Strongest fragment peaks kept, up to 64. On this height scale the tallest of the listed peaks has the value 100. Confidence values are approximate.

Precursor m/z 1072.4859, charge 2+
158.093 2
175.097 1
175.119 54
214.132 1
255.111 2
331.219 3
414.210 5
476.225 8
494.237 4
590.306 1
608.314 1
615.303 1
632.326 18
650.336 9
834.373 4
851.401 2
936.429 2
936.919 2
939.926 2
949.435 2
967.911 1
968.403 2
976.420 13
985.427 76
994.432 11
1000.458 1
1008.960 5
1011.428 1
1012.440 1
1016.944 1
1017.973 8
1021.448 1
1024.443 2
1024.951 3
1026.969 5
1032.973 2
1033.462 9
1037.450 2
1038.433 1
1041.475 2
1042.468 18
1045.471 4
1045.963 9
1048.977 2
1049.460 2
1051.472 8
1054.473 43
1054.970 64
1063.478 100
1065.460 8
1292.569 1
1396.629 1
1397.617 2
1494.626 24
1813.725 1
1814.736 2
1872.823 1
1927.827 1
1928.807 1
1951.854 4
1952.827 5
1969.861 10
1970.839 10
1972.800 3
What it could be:
1) [Carbamidomethyl]-RAEFSGEC[Carbamidomethyl]SNLADRGFDR | 0.20
2) RAE[Carbamidomethyl]FSGEC[Carbamidomethyl]SNLADRGFDR | 0.15
Observed mass: 2142.957 Da
Fragment matches under the best match:
y(1)-17	158.093
y(1)	175.119
b(1)	214.132
b(3)	414.210
y(4)-18	476.225
y(4)	494.237
y(5)-18	632.326
y(5)	650.336
b(7)	834.373
b(17)-18^2	976.420
b(17)^2	985.427
p-18^2	1063.478
y(11)-18	1292.569
b(13)	1494.626
b(17)-17	1952.827
b(17)	1969.861

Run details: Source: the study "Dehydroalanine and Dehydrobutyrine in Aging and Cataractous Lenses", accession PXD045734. The sample was sourced from Homo sapiens. Sample conditions: material: lens fiber cells; extract: urea-insoluble fraction; lens region: inner nucleus. Protein digestion was performed with trypsin. The instrument was Q Exactive, and the fragmentation method was HCD.